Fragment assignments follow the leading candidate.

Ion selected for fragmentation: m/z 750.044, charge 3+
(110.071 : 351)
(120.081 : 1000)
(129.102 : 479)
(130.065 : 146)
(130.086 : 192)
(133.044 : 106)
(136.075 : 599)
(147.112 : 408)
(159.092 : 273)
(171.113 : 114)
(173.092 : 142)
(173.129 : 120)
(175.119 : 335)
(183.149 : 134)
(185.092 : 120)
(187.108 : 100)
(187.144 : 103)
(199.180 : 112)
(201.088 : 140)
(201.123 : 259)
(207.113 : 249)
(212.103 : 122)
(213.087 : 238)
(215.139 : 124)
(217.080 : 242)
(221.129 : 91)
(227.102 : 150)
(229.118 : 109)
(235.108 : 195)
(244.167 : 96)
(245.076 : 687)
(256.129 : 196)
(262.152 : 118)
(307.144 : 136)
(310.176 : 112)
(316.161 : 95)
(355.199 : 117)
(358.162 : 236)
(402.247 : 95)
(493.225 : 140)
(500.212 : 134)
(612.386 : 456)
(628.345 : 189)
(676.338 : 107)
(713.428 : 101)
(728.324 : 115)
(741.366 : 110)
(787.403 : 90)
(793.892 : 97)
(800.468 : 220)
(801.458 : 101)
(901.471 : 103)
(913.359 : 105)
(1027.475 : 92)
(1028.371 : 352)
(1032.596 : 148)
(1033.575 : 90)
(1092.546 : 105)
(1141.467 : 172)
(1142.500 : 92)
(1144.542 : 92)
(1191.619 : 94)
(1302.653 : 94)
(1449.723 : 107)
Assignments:
175.119 y1
402.247 y3
612.386 y5
713.428 y6
800.468 y7
1302.653 y12
1449.723 y13
793.892 y14++
235.108 b2
316.161 b3-H2O
207.113 a2
110.071 imm(H)
120.081 imm(F)
133.044 imm(C(cam))
Proposed sequence: FSVSLQHFC[Carbamidomethyl]GGDLSTPIQVR
Match confidence: strong, 90%
Next best: none
PTMs: carbamidomethylation on C9
Monoisotopic mass: 2247.1106 Da
Protein match: Copine-1 (Cpne1, Q8C166)
Residues: 191-210
Stretches of unproven order: F1-S2, V3-Q6, C9-L13, P16-I17, Q18-V19

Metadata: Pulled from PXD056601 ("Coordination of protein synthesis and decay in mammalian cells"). The sample under study is from Mus musculus. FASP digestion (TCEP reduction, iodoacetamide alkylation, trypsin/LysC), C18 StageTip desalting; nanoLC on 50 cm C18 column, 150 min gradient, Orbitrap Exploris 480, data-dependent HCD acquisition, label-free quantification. Proteolysis: trypsin. The peptide ions were fragmented by HCD; the mass spectrometer was Orbitrap Exploris 480.